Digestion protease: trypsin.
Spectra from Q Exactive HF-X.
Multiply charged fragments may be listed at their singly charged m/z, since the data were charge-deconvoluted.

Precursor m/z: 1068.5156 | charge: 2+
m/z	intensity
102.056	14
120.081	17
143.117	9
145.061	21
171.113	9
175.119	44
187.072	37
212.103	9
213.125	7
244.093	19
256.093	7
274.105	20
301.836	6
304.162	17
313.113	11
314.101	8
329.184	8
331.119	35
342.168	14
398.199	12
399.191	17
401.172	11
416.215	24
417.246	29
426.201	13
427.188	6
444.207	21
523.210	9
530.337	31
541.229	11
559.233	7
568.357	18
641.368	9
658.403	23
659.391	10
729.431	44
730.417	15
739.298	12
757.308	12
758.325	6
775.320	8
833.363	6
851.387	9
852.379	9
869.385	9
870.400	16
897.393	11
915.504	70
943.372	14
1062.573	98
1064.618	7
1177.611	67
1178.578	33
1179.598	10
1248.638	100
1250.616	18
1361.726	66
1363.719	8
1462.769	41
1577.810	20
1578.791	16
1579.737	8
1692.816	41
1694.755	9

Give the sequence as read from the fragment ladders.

Since the precursor at m/z 1068.5156 has charge 2+, its neutral mass is 2135.017 Da.

y ladder as read from the C-terminus, with water plus a proton (19.018) as the base:
y1 175.119: +156.101 = R
y2 304.162: +129.043 = E
y3 417.246: +113.084 = L/I
y4 530.337: +113.091 = L/I
y6 729.431: +199.094 = maybe A + Q; order not shown
y7 915.504: +186.073 = W
y8 1062.573: +147.069 = F
y9 1177.611: +115.038 = D
y10 1248.638: +71.027 = A
y11 1361.726: +113.088 = L/I
y12 1462.769: +101.043 = T
y13 1577.810: +115.041 = D
Subtracting the last y ion from MH+: 558.21 = a gap, not read here

The b ions, taken from the N-terminus, build up from a proton (1.007):
b2 145.061: +144.054 = maybe G + S; order not shown
b3 274.105: +129.044 = E
b4 331.119: +57.014 = G
b5 444.207: +113.088 = L/I
b6 559.233: +115.026 = D
b8 775.320: +216.087 = maybe D + T, or E + S; order not shown

These steps get as far as [144.054]EGLDDTLADFW[199.094]LLER, leaving the gaps open. L is written for L/I.

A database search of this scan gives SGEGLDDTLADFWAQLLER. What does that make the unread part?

SG accounts for the 144.054 gap (calc. 144.053).
AQ accounts for the 199.094 gap (calc. 199.096).
Calculated mass 2135.017 Da; observed 2135.017 Da.

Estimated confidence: 0.99
Annotation: [(1248.64, "y10"), (1062.57, "y8"), (915.50, "y7"), (1177.61, "y9"), (1361.73, "y11"), (175.12, "y1"), (729.43, "y6"), (1692.82, "y14"), (1462.77, "y12"), (187.07, "int(GE)"), (331.12, "b4"), (530.34, "y4"), (417.25, "y3"), (416.22, "a5"), (145.06, "b2"), (444.21, "b5"), (274.11, "b3"), (1577.81, "y13"), (244.09, "int(GEG)"), (120.08, "imm. F"), (304.16, "y2"), (870.40, "b9-H2O"), (102.06, "imm. E"), (426.20, "b5-H2O"), (757.31, "b8-H2O"), (313.11, "b4-H2O"), (541.23, "b6-H2O"), (641.37, "y5-NH3"), (143.12, "int(GL-CO)"), (171.11, "int(GL)"), (775.32, "b8"), (559.23, "b6"), (256.09, "b3-H2O")]